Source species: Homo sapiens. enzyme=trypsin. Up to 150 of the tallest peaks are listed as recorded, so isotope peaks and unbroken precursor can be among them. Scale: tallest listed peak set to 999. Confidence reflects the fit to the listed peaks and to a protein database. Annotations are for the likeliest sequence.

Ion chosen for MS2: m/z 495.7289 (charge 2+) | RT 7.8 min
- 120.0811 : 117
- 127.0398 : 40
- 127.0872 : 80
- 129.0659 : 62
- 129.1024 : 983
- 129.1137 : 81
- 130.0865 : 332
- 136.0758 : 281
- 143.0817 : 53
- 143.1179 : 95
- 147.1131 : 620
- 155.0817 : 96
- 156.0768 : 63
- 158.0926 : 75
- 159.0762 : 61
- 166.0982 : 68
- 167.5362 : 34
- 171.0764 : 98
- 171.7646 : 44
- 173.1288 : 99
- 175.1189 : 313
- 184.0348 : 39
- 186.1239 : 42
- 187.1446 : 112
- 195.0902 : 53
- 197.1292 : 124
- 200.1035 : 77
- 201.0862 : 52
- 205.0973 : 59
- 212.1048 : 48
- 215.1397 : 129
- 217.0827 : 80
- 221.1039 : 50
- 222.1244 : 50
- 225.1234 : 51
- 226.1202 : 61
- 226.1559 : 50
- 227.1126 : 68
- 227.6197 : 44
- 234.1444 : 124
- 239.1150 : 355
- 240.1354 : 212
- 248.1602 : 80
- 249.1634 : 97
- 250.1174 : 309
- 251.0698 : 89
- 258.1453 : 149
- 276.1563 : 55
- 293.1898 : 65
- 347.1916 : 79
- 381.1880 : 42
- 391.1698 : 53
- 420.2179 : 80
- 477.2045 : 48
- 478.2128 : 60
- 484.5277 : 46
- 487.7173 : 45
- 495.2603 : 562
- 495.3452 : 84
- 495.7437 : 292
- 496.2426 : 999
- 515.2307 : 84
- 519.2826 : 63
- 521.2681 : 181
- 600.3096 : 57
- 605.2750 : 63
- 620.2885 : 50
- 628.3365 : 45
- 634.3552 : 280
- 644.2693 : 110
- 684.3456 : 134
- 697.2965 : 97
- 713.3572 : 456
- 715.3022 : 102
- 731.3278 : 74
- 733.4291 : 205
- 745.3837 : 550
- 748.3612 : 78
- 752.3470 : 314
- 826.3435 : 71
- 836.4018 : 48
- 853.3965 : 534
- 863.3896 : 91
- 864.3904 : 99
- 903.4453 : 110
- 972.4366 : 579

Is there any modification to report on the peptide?
The answer is no.

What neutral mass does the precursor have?
989.443 Da, found by subtracting 1.00728 from the m/z and multiplying the difference by 2.

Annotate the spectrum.
* 147.1131 = y1
* 276.1563 = y2
* 347.1916 = y3
* 605.2750 = y5
* 752.3470 = y6
* 853.3965 = y7
* 239.1150 = b2
* 515.2307 = b4
* 644.2693 = b5
* 715.3022 = b6
* 129.1024 = y1-H2O
* 130.0865 = y1-NH3
* 258.1453 = y2-H2O
* 221.1039 = b2-H2O
* 697.2965 = b6-H2O
* 826.3435 = b7-H2O
* 120.0811 = immonium F

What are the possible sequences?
{"HTFEEAEK": "near certain, 99%"}